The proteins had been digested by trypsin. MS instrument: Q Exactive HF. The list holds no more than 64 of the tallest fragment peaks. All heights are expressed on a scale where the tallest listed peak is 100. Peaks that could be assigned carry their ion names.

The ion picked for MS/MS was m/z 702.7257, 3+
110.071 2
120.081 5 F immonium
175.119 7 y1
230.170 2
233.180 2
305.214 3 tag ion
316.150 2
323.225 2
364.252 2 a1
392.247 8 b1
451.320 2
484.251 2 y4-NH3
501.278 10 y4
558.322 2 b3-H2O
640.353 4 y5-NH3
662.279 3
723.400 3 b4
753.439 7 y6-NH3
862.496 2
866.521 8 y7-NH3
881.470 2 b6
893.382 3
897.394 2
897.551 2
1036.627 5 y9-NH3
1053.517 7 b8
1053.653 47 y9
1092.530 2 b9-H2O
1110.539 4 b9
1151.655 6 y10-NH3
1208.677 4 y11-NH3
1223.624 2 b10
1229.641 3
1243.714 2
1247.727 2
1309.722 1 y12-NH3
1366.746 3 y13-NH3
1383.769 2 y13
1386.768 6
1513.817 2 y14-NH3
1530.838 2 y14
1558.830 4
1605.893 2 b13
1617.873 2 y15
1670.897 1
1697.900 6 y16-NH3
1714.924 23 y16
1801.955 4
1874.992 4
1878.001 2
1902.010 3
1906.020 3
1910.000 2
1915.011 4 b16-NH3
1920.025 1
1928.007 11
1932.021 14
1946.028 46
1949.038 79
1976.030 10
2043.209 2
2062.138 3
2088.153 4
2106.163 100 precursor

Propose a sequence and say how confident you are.
[TMTpro]-SPSFGTGDGLLLRPQTR (99%)

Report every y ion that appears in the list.
y1, y4, y9, y13, y14, y15 and y16.

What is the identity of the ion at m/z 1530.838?
That's y14 at m/z 1530.838, in other words the last 14 residues (FGTGDGLLLRPQTR), charge 1+.

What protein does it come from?
Rho guanine nucleotide exchange factor 17 (Arhgef17, A0A0G2JXT9), residues 412 to 428 (not unique: other genes encoding it, 1).